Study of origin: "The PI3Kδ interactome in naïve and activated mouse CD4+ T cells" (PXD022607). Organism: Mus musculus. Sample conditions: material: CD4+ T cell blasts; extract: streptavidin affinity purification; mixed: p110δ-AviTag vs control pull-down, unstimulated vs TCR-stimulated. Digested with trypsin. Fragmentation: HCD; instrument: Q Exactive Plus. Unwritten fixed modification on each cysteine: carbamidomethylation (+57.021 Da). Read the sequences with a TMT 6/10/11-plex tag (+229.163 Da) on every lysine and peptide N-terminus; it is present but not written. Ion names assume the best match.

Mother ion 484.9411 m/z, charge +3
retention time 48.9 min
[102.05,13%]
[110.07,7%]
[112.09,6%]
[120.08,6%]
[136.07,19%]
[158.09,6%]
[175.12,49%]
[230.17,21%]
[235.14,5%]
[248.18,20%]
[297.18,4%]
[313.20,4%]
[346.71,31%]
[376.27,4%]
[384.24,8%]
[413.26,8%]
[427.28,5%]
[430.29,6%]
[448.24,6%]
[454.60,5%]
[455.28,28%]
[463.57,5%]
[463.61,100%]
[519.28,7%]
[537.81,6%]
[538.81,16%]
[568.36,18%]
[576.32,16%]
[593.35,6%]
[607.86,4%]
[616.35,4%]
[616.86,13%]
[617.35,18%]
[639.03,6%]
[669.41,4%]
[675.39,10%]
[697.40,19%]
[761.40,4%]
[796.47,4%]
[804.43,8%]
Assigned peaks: [(175.12, "y1 +R"), (430.29, "y3 +VR"), (593.35, "y4 +Y"), (297.18, "y4++"), (346.71, "y5++ +V"), (538.81, "y9++"), (448.24, "b2 +M(ox)A"), (519.28, "b3 +A"), (761.40, "b5 +LE"), (158.09, "y1-NH3"), (313.20, "y2-H2O"), (413.26, "y3-NH3"), (576.32, "y4-NH3"), (675.39, "y5-NH3"), (804.43, "y6-NH3"), (384.24, "b2-CH4SO"), (455.28, "b3-CH4SO"), (568.36, "b4-CH4SO"), (697.40, "b5-CH4SO"), (796.47, "b6-CH4SO"), (463.61, "prec-CH4SO+++"), (102.05, "immonium E"), (112.09, "immonium R-NH3"), (136.07, "immonium Y"), (230.17, "intact tag")]
Leading candidate: M(ox)AALEVYVRR
Chance of being right: 99%
Competing matches: none close
Elemental formula: C61[13C]4H110N17[15N]O17S
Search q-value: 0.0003
Protein's organism: Mus musculus